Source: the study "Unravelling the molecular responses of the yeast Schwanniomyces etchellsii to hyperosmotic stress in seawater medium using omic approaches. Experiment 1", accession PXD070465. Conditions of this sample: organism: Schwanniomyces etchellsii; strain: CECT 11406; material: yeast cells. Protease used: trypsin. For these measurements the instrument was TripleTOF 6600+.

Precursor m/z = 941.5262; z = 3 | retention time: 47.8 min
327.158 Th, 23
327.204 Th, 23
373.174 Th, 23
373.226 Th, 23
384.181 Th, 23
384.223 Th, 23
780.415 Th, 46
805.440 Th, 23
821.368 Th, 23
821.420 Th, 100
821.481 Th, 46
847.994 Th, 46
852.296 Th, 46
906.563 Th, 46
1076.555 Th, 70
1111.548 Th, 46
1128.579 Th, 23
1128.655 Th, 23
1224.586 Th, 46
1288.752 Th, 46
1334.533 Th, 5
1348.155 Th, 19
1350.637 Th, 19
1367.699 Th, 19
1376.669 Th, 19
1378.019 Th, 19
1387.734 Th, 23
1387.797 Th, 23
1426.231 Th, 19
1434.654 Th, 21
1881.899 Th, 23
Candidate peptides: {"EIVEAATVVDTPPLVIVGVVGYVETPR": "60%", "another sequence or form": "40%"}
Identified fragments: EAAT internal 373.17, y3 373.23, y7 821.42, y16^2 847.99, y10 1076.56, b11 1128.58, y13 1387.80